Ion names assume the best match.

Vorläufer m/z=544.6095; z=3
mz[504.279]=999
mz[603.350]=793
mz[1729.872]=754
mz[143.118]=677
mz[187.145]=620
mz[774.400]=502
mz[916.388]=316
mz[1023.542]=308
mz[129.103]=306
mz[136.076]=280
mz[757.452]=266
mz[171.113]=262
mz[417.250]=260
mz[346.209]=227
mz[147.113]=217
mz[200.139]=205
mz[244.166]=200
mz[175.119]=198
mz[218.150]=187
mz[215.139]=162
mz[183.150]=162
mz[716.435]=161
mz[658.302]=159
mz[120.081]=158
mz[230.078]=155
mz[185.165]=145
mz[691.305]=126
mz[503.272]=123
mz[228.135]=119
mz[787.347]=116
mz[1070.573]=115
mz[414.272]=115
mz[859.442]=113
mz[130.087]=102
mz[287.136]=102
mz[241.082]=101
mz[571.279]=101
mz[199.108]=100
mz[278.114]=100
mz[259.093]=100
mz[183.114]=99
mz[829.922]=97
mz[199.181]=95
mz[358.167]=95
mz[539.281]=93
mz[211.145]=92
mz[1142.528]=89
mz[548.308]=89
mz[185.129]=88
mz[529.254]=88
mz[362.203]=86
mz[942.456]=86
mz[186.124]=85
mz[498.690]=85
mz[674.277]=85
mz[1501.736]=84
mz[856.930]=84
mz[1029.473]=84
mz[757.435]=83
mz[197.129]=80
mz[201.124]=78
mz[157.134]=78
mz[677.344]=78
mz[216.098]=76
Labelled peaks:
147.113,y(1) +K
218.150,y(2) +A
346.209,y(4) +GA
417.250,y(5) +A
504.279,y(6) +S
603.350,y(7) +V
716.435,y(8) +I
186.124,b(2) +GK
529.254,b(5) +DEV
658.302,b(6) +E
787.347,b(7) +E
916.388,b(8) +E
1029.473,b(9) +I
129.103,y(1)-H2O
130.087,y(1)-NH3
200.139,y(2)-H2O
201.124,y(2)-NH3
216.098,internal SAG
287.136,internal SAGA
Best candidate: GKDEVEEEIVSAGAAK (confidence 99%)
Mods: none; Molecular formula: C68H114N18O28; Calculated mass: 1630.8050 Da; Mass error: +1.0 ppm; Matched intensity: 37%; Cleavages seen: 11 of 15; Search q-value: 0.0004; Protein: Tetratricopeptide repeat protein 1 (SMACR_03750, A0A8S8ZH66); Residues: 129-144; Organism: Sordaria macrospora; Neutral mass: 1630.807 Da; Stretches of unproven order: G1-K2, D3-V5, G13-A14

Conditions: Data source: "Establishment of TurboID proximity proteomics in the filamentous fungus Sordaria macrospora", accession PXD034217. Sample origin: Sordaria macrospora. The sample: material: mycelium; medium: Sordaria Westergaard's medium with 50 nM biotin and 40 mg/L arginine; time: 4 days growth; treatment: biotin boost 10 µM, 30 min; extract: biotin affinity purification (Strep-Tactin). The proteins were cleaved with trypsin. Instrument = Q Exactive HF. Fragment peaks have been charge-reduced to 1+ wherever their charge could be determined.